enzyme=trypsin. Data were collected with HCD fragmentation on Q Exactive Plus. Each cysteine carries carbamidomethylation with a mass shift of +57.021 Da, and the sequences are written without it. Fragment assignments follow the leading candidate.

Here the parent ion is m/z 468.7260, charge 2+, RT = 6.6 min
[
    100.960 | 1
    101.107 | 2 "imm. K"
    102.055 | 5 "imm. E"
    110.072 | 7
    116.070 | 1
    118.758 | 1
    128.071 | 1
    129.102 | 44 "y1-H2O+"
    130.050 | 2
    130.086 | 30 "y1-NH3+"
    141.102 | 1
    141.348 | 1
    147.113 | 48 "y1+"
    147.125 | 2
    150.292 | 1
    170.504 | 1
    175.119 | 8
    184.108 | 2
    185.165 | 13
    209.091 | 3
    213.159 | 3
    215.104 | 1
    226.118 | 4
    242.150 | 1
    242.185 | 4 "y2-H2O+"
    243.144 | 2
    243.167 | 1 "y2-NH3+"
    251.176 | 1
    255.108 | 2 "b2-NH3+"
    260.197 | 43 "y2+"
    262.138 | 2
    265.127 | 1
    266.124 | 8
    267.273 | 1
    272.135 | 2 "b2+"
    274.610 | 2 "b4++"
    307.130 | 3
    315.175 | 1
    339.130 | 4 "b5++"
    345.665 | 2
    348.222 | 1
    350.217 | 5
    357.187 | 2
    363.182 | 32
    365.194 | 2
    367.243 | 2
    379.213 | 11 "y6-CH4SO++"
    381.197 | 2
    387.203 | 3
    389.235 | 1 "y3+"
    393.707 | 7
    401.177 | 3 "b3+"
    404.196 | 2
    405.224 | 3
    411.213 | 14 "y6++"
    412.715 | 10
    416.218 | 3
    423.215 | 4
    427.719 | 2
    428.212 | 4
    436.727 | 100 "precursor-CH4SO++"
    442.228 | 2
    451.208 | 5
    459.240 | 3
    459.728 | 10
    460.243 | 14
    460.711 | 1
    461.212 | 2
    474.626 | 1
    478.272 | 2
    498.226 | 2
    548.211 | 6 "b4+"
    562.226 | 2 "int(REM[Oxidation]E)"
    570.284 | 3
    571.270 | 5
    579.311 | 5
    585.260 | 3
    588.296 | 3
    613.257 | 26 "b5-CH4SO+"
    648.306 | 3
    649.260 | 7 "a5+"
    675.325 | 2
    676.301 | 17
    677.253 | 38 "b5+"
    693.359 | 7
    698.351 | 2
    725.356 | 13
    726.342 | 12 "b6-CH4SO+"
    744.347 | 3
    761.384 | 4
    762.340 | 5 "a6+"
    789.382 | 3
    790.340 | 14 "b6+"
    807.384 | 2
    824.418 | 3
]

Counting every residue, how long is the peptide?
The peptide is 7 residues long.

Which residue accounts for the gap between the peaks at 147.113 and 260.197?
Here the gap is 113.084, a match for leucine or isoleucine (L/I) with its residue mass of 113.084.

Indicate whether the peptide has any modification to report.
Yep: oxidation on M4.

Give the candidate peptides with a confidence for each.
DREM[Oxidation]ELK 99%

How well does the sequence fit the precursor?
The theoretical m/z is 468.7264, which gives an error of -0.8 ppm.

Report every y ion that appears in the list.
y1, y2, y3 and y6.

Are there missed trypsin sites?
It contains 1, located after R2.

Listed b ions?
b2, b3, b4, b5 and b6.